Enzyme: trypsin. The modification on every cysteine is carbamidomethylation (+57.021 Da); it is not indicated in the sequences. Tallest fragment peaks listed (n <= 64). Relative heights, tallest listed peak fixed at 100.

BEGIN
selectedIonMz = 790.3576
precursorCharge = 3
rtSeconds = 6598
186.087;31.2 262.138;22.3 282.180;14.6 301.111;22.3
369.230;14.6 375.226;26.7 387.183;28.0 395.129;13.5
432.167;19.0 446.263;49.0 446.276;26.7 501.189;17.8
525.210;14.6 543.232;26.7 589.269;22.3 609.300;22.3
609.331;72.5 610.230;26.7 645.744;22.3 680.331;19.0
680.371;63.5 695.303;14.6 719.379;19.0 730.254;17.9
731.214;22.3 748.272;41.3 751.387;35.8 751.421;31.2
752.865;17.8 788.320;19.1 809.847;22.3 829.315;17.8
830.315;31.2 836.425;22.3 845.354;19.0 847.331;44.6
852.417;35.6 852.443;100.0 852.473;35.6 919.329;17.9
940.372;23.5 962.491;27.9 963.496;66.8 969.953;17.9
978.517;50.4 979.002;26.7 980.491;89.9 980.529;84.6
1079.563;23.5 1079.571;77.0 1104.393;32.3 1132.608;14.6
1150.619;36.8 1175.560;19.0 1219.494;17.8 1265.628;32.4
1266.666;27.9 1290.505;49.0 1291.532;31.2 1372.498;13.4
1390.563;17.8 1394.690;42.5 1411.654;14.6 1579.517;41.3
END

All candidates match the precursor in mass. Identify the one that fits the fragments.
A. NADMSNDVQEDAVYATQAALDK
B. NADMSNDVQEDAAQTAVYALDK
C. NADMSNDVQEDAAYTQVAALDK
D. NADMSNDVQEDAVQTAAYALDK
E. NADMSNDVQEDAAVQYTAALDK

(D)

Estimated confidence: 0.99
Labelled peaks: b2 186.087; y2 262.138; b3 301.111; y3 375.226; y4 446.263; y5 609.331; y6 680.371; b7-H2O 730.254; y7 751.387; y14-H2O^2+ 752.865; b8-H2O 829.315; b8-NH3 830.315; b8 847.331; y8 852.443; y9-H2O 962.491; y9-NH3 963.496; y9 980.491; y10 1079.571; y11-H2O 1132.608; y11 1150.619; y12 1265.628; b12 1290.505; y13 1394.690